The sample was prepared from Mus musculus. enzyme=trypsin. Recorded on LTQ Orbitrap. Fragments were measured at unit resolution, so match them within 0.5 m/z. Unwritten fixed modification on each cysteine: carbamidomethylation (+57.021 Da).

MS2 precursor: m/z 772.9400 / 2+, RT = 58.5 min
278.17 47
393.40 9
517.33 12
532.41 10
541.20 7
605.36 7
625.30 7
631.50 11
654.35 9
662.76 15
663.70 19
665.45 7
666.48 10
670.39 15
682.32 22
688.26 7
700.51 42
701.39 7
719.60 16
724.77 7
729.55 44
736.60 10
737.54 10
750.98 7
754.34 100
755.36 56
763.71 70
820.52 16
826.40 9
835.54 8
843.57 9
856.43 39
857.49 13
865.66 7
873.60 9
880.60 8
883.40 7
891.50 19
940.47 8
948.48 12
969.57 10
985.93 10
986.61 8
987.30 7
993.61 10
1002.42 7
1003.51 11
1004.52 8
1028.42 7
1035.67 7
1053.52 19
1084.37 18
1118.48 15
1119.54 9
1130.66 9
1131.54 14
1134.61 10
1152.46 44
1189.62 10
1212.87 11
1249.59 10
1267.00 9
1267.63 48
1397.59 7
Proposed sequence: LLDAQLATGGIVDPR(+6), probability 0.99
Modifications: a heavy SILAC label on R15
Calculated monoisotopic mass: 1543.8665 Da
Intensity explained: 35%
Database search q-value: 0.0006
Taxon: Mus musculus
Observed mass: 1543.865 Da
Order not shown by the fragments: L1-Q5, P14-R15
Marked peaks: 278.17: y2; 393.40: y3; 541.20: b5; 605.36: y5; 654.35: b6; 719.60: y7; 763.71: parent-H2O²⁺; 820.52: y8; 826.40: b8; 865.66: b9-H2O; 883.40: b9; 891.50: y9; 940.47: b10; 986.61: y10-H2O; 1035.67: b11-H2O; 1053.52: b11; 1134.61: b12-H2O; 1152.46: b12; 1249.59: b13-H2O; 1267.63: b13